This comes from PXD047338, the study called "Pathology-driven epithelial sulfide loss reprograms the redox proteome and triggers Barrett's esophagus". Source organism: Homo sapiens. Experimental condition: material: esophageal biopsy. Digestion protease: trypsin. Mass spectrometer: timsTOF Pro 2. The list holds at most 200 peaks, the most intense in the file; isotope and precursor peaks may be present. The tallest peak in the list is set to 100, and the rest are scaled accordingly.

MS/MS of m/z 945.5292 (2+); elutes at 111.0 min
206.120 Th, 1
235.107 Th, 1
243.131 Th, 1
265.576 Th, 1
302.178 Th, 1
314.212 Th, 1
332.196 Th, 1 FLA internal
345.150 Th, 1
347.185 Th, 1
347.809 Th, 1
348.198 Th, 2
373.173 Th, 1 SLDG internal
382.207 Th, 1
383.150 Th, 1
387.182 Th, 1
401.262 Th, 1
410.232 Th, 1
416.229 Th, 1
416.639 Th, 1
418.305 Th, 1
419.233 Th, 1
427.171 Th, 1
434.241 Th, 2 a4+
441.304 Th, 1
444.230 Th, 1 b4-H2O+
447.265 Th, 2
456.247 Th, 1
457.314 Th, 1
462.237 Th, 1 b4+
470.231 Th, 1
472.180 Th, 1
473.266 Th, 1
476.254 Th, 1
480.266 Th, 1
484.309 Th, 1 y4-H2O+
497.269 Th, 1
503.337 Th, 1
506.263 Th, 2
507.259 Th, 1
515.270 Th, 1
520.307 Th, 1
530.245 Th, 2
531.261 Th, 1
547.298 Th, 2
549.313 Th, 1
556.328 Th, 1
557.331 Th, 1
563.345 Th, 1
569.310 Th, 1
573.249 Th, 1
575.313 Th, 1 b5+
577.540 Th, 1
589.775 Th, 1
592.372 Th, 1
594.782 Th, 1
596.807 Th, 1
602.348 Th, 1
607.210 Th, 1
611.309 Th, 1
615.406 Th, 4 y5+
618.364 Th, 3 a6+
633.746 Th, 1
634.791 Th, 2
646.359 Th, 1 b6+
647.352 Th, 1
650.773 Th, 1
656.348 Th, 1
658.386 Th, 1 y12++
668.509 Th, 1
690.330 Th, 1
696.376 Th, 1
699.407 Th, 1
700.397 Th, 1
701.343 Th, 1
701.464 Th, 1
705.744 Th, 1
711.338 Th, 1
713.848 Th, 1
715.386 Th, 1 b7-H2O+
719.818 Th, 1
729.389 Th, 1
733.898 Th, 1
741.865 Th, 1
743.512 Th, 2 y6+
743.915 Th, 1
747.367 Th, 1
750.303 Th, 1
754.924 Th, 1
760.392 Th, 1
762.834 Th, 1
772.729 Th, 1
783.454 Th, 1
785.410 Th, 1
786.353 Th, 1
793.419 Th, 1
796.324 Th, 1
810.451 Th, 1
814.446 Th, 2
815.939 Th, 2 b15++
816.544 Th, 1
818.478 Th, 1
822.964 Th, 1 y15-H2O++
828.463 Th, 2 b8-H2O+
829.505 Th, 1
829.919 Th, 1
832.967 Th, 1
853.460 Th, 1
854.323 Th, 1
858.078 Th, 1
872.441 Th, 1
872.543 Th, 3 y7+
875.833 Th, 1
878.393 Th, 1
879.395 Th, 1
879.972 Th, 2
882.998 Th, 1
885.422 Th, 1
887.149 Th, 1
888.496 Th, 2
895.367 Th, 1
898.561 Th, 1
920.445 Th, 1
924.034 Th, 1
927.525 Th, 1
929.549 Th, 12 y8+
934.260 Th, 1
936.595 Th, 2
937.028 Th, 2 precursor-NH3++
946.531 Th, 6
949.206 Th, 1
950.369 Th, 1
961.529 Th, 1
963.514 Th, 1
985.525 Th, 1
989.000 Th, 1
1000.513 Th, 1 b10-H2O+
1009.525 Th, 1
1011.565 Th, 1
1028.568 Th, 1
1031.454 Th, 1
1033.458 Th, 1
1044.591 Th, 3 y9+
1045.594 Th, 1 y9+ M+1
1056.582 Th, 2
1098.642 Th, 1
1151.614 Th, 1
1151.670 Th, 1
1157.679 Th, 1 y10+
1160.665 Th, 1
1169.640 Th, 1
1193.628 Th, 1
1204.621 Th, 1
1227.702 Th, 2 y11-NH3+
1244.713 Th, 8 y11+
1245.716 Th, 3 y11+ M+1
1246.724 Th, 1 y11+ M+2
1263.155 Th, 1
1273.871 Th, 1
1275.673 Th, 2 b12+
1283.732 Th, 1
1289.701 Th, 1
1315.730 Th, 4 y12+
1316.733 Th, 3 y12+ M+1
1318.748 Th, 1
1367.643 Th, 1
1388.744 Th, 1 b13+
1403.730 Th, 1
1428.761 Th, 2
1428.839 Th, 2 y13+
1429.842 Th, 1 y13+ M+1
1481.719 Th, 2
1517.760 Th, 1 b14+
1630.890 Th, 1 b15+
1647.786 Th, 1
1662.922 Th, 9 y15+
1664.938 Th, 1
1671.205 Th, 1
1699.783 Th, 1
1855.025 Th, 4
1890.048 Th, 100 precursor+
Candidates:
* VQSFLASLDGEKLELLK [0.99]
PTMs: none; Molecular formula: C86H144N20O27; Calculated mass: 1889.0510 Da; Mass error: -3.8 ppm; Matched intensity: 61%; Protein match: Protein NOXP20 (FAM114A1, Q8IWE2); Position in protein: 316-332; Organism: Homo sapiens; Observed mass: 1889.044 Da